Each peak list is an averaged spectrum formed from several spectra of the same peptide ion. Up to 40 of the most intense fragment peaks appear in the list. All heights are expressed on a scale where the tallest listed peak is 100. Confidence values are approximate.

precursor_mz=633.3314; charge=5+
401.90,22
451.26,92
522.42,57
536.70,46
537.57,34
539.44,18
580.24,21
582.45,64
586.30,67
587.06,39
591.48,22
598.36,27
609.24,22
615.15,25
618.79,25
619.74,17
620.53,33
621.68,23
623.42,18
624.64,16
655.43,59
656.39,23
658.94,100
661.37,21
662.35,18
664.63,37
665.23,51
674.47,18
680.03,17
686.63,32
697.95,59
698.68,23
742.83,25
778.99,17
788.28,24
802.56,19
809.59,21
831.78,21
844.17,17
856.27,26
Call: (itraq8)-DLFEEGSVTNM(ox)FTSIVGNVFGFK(itraq8) (good, 90%)
Chemical formula: C130[13C]14H220N32[15N]2O43S | Theoretical neutral mass: 3161.6205 Da | Share of listed intensity explained: 22% | Backbone bonds with an ion: 6 of 22 | Protein: Ribulose bisphosphate carboxylase large chain (rbcL, O03042)
Ion assignments: {"y4++": 401.90, "y1": 451.26, "y2": 598.36, "y3": 655.43, "y3 isotope": 656.39, "y10++": 686.63, "y4": 802.56, "b4": 809.59}

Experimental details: Organism(s): Arabidopsis thaliana. MS/MS fragmentation: CID. Fragment masses are of low resolution, good to about 0.5 m/z.